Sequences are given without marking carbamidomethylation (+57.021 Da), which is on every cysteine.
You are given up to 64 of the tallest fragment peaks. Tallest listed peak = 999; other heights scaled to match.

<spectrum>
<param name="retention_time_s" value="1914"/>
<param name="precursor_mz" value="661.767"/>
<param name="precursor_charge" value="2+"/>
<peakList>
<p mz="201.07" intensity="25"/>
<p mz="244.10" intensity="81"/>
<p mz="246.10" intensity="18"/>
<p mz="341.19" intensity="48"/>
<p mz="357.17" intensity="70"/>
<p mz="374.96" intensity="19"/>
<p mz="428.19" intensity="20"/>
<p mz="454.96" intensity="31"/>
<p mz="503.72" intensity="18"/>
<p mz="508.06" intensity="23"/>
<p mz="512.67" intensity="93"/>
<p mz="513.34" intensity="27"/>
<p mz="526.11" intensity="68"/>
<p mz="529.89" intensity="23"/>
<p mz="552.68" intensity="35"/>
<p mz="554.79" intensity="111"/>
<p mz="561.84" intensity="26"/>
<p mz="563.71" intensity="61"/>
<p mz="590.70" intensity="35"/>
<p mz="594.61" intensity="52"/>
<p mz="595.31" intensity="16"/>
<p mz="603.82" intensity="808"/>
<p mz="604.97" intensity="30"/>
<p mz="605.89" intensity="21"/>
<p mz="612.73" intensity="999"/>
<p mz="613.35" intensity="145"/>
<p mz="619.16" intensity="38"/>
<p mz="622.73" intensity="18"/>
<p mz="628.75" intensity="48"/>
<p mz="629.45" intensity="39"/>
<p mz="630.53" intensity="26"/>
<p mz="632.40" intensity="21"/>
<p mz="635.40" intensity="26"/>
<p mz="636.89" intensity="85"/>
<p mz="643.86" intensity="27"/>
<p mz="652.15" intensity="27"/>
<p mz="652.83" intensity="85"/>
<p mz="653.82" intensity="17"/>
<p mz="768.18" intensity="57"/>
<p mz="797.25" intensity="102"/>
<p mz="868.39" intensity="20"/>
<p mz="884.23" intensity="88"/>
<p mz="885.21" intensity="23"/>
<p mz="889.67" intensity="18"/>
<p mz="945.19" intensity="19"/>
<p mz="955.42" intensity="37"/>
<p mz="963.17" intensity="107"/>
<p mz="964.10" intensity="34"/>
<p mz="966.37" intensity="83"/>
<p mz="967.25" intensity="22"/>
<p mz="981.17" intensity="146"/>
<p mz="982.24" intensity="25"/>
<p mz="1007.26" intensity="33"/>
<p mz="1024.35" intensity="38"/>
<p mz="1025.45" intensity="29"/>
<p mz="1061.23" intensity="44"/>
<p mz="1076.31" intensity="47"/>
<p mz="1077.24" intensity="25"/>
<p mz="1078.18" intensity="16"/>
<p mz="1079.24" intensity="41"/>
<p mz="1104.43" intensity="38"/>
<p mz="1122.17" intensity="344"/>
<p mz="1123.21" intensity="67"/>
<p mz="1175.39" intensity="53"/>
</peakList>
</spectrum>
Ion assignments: y2 (244.10), y3 (357.17), y7 (797.25), y8 (884.23), y9 (955.42), y10 (1122.17), y10++ (561.84), b2 (201.07), b5 (526.11), b9 (966.37), b10 (1079.24), y10-H3PO4 (1024.35), y10-H2O (1104.43), y10-H3PO4++ (512.67), b4-H3PO4 (341.19), b5-H3PO4 (428.19), b5-H2O (508.06), b10-H2O (1061.23), parent-H3PO4++ (612.73), parent-H2O++ (652.83), y8 M+1 (885.21), b9 M+1 (967.25), y10-H3PO4 M+1 (1025.45), y10 M+1 (1123.21)
Call: TVS[Phospho]ASS[Phospho]TGDLPK (prob. 75%); alternatively TVS[Phospho]ASST[Phospho]GDLPK (prob. 25%)
Positional isomers that this scan does not fully resolve.
Precursor neutral mass: 1321.519 Da

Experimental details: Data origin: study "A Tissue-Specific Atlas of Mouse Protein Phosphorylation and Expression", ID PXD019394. The sample under study is from Mus musculus. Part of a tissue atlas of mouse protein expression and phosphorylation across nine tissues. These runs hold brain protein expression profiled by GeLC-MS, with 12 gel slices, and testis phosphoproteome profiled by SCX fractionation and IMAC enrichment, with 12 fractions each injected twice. Sample conditions: run type: fraction series; material: testis; extract: phosphopeptides, SCX-IMAC enrichment; fraction: 2. The proteins had been digested by trypsin. These are CID spectra acquired on LTQ Orbitrap. The fragment scans are low resolution (about ±0.5 m/z).